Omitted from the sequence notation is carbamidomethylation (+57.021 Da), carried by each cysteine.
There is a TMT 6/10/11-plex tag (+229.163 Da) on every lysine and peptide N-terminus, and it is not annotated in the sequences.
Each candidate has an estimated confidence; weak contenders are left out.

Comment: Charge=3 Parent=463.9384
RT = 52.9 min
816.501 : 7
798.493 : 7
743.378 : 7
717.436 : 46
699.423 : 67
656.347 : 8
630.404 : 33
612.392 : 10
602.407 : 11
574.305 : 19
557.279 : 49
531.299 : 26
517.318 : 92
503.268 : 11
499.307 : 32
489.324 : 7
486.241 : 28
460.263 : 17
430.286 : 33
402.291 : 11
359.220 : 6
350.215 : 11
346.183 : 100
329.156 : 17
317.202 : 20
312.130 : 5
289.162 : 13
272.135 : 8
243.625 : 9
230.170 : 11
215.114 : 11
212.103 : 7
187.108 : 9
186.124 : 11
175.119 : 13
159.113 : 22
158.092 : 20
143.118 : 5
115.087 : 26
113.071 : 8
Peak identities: 175.12 y1 +R, 289.16 y3 +GG, 346.18 y4 +G, 503.27 y5 +R[Deamidated], 574.31 y6 +A, 317.20 b1 +S, 430.29 b2 +I, 517.32 b3 +S, 630.40 b4 +I, 717.44 b5 +S, 816.50 b6 +V, 158.09 y1-NH3, 215.11 y2-NH3, 272.14 y3-NH3, 329.16 y4-NH3, 486.24 y5-NH3, 243.63 y5-NH3 2+, 557.28 y6-NH3, 656.35 y7-NH3, 743.38 y8-NH3, 499.31 b3-H2O, 612.39 b4-H2O, 699.42 b5-H2O, 798.49 b6-H2O, 402.29 a2, 489.32 a3, 602.41 a4, 159.11 internal-SV-CO, 187.11 internal-SV, 230.17 whole tag
Potential peptides:
#1 SISISVAR[Deamidated]GGGR [90%]
Chemical formula: C55[13C]4H105N18[15N]O19 | Precursor error: -0.4 ppm | Intensity explained: 86% | Backbone bonds with an ion: 10 of 11 | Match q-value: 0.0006 | From protein: Keratin, type II cytoskeletal 1 (KRT1, P04264) | Location: 75-86 | Taxon: Homo sapiens | Residues the ladder does not order: none

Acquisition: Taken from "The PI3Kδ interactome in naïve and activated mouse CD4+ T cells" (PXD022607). The sample originates from Mus musculus. Recorded for this sample: material: CD4+ T cell blasts; extract: streptavidin affinity purification; mixed: p110δ-AviTag vs control pull-down, unstimulated vs TCR-stimulated. Proteolysis was carried out with trypsin. Tandem mass spectra were obtained on Q Exactive Plus by means of HCD fragmentation.